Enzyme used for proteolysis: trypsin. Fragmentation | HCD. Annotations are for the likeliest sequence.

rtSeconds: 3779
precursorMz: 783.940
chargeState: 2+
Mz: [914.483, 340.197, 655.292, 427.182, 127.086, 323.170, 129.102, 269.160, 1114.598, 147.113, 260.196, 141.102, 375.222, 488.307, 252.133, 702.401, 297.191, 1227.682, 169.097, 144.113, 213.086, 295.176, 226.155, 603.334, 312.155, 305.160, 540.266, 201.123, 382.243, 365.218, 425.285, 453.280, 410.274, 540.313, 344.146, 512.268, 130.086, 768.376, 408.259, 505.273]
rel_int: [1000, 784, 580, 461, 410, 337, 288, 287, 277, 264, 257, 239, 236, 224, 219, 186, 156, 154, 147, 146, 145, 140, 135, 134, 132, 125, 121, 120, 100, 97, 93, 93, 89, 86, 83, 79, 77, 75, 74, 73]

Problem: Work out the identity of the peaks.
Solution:
- 147.113: y1
- 260.196: y2
- 375.222: y3
- 488.307: y4
- 603.334: y5
- 702.401: y6
- 914.483: y8
- 1114.598: y10
- 1227.682: y11
- 340.197: b3
- 453.280: b4
- 540.313: b5
- 129.102: y1-H2O
- 130.086: y1-NH3
- 323.170: b3-NH3
- 425.285: a4
- 201.123: int IS
- 213.086: int PD
- 226.155: int PK
- 312.155: int PDV
- 344.146: int DLD
- 427.182: int PDVD
- 540.266: int PDVDL
- 655.292: int PDVDLD

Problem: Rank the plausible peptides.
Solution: (+43.01)-APKISIPDVDLDLK
Certainty: very likely
Runners-up: APK(+43.01)ISIPDVDLDLK (long shot)

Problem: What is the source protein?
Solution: Neuroblast differentiation-associated protein AHNAK (AHNAK, Q09666), residues 4846 to 4859.

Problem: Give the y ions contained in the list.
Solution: y1, y2, y3, y4, y5, y6, y8, y10 and y11.

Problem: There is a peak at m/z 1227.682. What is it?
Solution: You are looking at y11 at m/z 1227.682, which corresponds to the last 11 residues (ISIPDVDLDLK), charge 1+.

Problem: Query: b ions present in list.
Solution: b3, b4 and b5.